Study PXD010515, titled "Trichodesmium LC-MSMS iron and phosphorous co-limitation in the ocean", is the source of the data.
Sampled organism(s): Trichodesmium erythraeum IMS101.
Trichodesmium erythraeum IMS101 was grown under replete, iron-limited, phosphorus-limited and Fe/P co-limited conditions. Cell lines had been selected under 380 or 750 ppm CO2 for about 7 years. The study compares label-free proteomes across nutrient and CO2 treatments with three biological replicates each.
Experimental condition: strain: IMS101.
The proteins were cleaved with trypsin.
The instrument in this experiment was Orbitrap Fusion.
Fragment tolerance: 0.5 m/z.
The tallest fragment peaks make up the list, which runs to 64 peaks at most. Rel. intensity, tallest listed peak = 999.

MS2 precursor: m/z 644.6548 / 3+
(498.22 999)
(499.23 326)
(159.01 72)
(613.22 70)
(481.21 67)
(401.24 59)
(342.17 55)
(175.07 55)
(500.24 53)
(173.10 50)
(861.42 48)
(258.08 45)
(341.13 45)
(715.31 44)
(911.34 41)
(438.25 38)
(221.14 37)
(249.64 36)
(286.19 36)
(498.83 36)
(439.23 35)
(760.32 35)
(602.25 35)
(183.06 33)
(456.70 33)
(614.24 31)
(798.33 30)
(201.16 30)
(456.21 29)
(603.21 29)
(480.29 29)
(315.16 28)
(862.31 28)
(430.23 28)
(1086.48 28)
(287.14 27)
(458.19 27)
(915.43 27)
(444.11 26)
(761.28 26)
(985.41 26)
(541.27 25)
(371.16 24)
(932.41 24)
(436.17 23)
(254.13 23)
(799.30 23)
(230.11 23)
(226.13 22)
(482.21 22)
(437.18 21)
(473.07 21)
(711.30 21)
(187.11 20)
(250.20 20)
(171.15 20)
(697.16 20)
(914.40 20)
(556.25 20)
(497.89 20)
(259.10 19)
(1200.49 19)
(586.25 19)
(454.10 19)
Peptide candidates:
1) LSAWQELTAATFDPPER - 99%
Mods: none
Molecular formula: C87H130N22O28
Calculated mass: 1930.9425 Da
Bonds covered: 10 of 16
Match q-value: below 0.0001
Organism: Trichodesmium erythraeum
Precursor neutral mass: 1930.943 Da
Order not fixed by the main ion series: L1-W4, L7-A9, P15-E16
Fragment annotation: W immonium 159.01, a_2 173.10, y_1 175.07, b_2-H2O 183.06, y_4++ 249.64, b_3-H2O 254.13, y_2-H2O 286.19, y_3 401.24, a_4 430.23, b_4 458.19, y_4-H2O 480.29, y_4-NH3 481.21, y_4-NH3 isotope 482.21, y_4 498.22, b_5 586.25, y_5 613.22, y_5 isotope 614.24, b_6 715.31, y_6 760.32, y_7 861.42, y_7 isotope 862.31, y_8-NH3 915.43, y_8 932.41, y_9-H2O 985.41, y_10-H2O 1086.48